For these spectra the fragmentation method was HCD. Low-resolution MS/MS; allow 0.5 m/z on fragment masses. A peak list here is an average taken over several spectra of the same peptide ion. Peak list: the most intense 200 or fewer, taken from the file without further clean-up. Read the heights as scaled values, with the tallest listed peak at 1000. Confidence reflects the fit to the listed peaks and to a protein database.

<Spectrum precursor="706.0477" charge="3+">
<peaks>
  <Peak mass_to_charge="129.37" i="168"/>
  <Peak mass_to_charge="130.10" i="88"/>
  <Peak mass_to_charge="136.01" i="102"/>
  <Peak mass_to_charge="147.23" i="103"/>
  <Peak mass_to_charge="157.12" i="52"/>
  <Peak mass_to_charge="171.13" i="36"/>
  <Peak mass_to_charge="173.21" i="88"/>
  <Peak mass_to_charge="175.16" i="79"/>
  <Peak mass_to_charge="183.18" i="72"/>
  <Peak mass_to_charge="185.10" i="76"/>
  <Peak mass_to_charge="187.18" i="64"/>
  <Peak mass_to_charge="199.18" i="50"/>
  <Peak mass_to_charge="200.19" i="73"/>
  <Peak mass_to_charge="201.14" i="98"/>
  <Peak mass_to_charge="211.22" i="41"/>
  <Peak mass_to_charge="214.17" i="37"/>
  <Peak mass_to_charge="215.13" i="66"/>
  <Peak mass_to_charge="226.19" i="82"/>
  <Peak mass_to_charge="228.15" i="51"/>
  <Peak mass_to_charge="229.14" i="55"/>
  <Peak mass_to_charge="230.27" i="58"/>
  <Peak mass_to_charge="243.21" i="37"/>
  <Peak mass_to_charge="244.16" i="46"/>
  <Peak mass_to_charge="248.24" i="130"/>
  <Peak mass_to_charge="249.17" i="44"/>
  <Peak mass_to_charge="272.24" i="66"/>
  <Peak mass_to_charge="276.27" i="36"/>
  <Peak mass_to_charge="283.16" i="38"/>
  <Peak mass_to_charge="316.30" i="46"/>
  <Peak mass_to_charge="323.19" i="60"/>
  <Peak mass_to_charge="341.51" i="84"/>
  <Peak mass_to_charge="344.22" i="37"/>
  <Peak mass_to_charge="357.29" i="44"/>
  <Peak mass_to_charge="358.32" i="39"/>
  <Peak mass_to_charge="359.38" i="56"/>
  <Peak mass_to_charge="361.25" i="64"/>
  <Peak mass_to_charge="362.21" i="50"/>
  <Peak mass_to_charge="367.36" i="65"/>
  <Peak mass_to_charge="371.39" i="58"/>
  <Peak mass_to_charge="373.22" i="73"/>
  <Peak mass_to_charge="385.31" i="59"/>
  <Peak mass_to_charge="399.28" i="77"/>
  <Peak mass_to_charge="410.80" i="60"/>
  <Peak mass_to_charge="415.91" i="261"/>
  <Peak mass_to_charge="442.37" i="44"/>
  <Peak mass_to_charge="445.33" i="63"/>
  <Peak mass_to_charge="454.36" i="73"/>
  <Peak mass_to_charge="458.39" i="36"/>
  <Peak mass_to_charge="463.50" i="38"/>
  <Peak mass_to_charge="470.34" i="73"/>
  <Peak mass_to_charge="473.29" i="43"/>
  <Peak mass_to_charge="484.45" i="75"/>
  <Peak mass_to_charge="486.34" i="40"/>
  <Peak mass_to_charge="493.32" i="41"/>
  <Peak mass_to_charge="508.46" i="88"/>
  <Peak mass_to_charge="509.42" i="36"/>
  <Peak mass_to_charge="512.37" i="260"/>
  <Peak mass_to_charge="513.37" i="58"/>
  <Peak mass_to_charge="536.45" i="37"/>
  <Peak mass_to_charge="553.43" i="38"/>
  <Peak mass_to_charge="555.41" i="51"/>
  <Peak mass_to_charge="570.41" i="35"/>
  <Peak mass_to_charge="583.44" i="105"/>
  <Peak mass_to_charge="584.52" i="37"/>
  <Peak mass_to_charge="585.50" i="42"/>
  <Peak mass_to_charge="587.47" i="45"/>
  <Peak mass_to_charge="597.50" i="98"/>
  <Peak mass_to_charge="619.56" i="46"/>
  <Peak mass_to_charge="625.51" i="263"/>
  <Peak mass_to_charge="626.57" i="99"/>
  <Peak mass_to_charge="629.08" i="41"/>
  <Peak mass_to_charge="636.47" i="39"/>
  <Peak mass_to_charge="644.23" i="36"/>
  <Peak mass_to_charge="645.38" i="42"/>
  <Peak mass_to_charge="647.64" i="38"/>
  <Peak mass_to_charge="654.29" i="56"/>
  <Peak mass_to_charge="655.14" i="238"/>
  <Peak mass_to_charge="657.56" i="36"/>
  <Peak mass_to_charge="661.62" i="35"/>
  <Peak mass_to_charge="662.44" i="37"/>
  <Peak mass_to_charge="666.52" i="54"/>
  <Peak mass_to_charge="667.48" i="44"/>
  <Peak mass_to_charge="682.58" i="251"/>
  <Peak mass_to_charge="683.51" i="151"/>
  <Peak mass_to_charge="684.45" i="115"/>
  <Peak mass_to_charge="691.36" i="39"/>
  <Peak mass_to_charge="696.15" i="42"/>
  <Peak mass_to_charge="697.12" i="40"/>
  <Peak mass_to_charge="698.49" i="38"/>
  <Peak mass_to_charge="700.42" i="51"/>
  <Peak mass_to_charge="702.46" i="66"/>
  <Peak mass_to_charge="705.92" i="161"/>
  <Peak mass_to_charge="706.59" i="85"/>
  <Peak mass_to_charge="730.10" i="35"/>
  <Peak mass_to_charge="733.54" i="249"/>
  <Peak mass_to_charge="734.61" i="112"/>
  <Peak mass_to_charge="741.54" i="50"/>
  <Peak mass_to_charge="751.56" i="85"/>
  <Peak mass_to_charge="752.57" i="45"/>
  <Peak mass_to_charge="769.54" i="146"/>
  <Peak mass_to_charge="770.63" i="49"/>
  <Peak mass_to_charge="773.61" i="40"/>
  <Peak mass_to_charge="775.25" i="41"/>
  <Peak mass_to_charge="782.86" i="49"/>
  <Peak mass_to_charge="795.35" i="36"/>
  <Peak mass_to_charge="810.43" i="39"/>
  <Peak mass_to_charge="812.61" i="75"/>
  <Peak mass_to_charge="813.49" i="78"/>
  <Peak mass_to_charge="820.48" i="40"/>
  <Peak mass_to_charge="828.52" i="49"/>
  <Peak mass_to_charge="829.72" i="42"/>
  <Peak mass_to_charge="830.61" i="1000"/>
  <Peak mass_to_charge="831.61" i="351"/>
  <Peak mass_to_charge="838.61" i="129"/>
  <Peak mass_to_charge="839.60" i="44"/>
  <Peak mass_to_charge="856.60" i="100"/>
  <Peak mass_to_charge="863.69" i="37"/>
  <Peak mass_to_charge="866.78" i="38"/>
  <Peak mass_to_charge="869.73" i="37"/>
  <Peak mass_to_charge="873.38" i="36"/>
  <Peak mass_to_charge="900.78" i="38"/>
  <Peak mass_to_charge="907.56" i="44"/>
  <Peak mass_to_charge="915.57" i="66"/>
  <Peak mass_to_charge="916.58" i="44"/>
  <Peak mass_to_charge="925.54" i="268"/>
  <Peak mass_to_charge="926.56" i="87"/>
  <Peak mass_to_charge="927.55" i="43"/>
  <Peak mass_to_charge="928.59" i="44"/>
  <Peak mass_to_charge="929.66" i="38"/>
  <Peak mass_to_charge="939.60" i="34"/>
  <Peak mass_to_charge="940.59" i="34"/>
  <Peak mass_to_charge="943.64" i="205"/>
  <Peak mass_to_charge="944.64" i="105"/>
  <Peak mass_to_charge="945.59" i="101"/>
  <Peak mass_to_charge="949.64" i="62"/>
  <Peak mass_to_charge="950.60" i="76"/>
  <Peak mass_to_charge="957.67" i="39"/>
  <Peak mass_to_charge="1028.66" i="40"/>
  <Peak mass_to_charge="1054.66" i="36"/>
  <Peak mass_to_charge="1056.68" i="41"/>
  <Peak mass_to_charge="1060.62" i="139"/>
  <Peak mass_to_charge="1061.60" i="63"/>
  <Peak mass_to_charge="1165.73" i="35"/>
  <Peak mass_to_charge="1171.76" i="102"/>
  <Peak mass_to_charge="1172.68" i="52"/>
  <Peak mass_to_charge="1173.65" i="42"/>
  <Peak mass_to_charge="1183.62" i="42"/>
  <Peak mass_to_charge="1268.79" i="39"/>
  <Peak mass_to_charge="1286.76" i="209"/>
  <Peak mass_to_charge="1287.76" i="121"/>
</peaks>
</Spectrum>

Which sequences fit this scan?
{"REIILGSSSLDDPPQFITK": 0.99}

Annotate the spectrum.
- 147.23: y_1
- 248.24: y_2
- 361.25: y_3
- 508.46: y_4
- 636.47: y_5
- 733.54: y_6
- 830.61: y_7
- 415.91: y_7 2+
- 945.59: y_8
- 1060.62: y_9
- 399.28: b_3
- 512.37: b_4
- 625.51: b_5
- 682.58: b_6
- 769.54: b_7
- 856.60: b_8
- 943.64: b_9
- 1056.68: b_10
- 1171.76: b_11
- 1286.76: b_12
- 130.10: y_1-NH3
- 230.27: y_2-H2O
- 812.61: y_7-H2O
- 751.56: b_7-H2O
- 838.61: b_8-H2O
- 371.39: a_3
- 597.50: a_5
- 509.42: y_4 M+1
- 513.37: b_4 M+1
- 626.57: b_5 M+1
- 734.61: y_6 M+1
- 770.63: b_7 M+1
- 831.61: y_7 M+1
- 944.64: b_9 M+1
- 1061.60: y_9 M+1
- 1172.68: b_11 M+1
- 1287.76: b_12 M+1

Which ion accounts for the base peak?
The peak at m/z 830.61 is y_7: the last 7 residues (PPQFITK), charge 1+.